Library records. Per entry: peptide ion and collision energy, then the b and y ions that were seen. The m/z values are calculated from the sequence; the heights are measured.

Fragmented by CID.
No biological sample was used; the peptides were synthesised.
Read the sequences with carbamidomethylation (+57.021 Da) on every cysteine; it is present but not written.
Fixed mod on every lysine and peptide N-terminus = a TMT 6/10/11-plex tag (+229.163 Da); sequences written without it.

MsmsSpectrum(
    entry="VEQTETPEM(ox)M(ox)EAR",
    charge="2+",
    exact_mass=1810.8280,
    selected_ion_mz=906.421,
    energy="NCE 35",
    ions={1637.7236: (14, "b12"), 1483.6039: (29, "y12"), 1354.5614: (29, "y11"), 1290.6085: (29, "b9"), 1226.5028: (29, "y10"), 1143.5731: (86, "b8"), 1125.4551: (29, "y9"), 996.4125: (43, "y8"), 917.4777: (71, "b6"), 895.3648: (29, "y7"), 816.4301: (100, "b5"), 687.3875: (29, "b4"), 669.2695: (14, "y5"), 586.3398: (43, "b3"), 458.2812: (71, "b2"), 329.2386: (43, "b1")}
)

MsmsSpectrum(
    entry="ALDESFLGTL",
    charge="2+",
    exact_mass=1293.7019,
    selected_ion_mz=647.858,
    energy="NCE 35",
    ions={1062.5669: (36, "b8"), 1005.5454: (100, "b7"), 892.4614: (79, "b6"), 745.3929: (14, "b5"), 658.3609: (14, "b4"), 550.3235: (7, "y5"), 529.3184: (7, "b3"), 403.2551: (36, "y4"), 290.1711: (21, "y3"), 233.1496: (14, "y2")}
)

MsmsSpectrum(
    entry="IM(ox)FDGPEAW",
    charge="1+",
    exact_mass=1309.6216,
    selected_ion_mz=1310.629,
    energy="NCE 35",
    ions={1106.5389: (76, "b8"), 1035.5018: (39, "b7"), 968.3818: (3, "y8"), 906.4592: (2, "b6"), 809.4065: (12, "b5"), 752.3850: (100, "b4"), 637.3581: (5, "b3"), 490.2897: (5, "b2")}
)

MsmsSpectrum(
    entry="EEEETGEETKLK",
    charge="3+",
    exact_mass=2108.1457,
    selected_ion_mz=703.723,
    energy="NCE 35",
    ions={1263.5426: (10, "b9"), 1262.7720: (5, "y7"), 1162.4949: (30, "b8"), 1076.7080: (5, "y5"), 1033.4523: (35, "b7"), 947.6653: (15, "y4"), 904.4097: (10, "b6"), 875.9774: (75, "y11++"), 867.4459: (75, "b11++"), 847.3882: (20, "b5"), 846.6177: (15, "y3"), 810.9039: (100, "b10++"), 746.9348: (35, "y9++"), 746.3406: (75, "b4"), 682.4135: (65, "y8++"), 631.8896: (20, "y7++"), 617.2980: (45, "b3"), 603.3789: (10, "y6++"), 538.8576: (70, "y5++"), 489.3598: (55, "y2"), 488.2554: (35, "b2"), 474.3363: (95, "y4++"), 423.8125: (15, "y3++"), 376.2757: (45, "y1"), 359.2128: (25, "b1")}
)